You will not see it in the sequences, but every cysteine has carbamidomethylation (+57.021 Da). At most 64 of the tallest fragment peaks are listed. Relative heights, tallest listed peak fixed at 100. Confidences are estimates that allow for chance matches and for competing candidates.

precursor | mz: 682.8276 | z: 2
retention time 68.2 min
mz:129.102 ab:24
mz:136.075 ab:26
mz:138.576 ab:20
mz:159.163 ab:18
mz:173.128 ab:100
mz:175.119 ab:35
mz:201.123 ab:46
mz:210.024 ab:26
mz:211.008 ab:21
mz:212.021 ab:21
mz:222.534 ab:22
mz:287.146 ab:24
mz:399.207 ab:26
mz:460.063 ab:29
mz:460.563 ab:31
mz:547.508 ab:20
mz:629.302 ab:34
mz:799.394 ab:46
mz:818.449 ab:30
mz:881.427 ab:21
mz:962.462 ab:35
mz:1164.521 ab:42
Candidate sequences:
* SLSDYGITEHSR [confident, 99%]
Modified residues: none | Formula: C57H89N17O22 | Calculated mass: 1363.6368 Da | Cleavages seen: 6 of 11 | Order not shown by the fragments: S1-L2, S3-D4, G6-I7, T8-E9, H10-S11
Ion assignments: 136.075 -> imm(Y), 173.128 -> a2, 175.119 -> y1, 201.123 -> b2, 399.207 -> y3, 629.302 -> y5, 799.394 -> y7, 962.462 -> y8, 1164.521 -> y10

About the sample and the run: Species listed for the study: Leishmania tarentolae and Trypanosoma cruzi cruzi. Proteins were proteolysed with trypsin. Mass spectrometer: Q Exactive.